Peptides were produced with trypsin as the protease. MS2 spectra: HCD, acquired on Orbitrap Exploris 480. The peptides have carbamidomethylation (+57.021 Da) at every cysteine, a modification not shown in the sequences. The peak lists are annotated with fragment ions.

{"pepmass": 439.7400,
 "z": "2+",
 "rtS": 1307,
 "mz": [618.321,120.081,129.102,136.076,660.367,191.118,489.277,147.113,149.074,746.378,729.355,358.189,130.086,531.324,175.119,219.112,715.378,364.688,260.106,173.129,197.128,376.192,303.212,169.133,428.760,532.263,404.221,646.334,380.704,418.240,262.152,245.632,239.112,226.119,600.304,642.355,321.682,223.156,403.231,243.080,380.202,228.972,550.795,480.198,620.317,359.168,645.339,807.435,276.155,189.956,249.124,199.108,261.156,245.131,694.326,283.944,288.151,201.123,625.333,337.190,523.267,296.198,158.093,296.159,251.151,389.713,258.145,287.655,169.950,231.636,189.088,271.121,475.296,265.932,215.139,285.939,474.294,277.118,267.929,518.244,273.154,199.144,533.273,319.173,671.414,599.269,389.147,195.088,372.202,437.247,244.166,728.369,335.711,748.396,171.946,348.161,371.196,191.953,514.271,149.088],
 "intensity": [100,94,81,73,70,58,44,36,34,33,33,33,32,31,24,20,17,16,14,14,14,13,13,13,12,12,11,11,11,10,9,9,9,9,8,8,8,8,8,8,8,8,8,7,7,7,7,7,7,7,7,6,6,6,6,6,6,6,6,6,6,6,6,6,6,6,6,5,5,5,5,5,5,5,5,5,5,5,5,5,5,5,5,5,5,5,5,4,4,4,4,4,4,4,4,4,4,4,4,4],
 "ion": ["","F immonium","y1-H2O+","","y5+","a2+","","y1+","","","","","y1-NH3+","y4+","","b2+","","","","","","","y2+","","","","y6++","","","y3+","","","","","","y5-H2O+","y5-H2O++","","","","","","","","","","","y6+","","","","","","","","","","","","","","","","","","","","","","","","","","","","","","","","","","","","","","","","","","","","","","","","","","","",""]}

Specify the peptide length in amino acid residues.
Its length is 7 residues.

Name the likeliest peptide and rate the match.
AFELDRK
Confidence in the match: 99%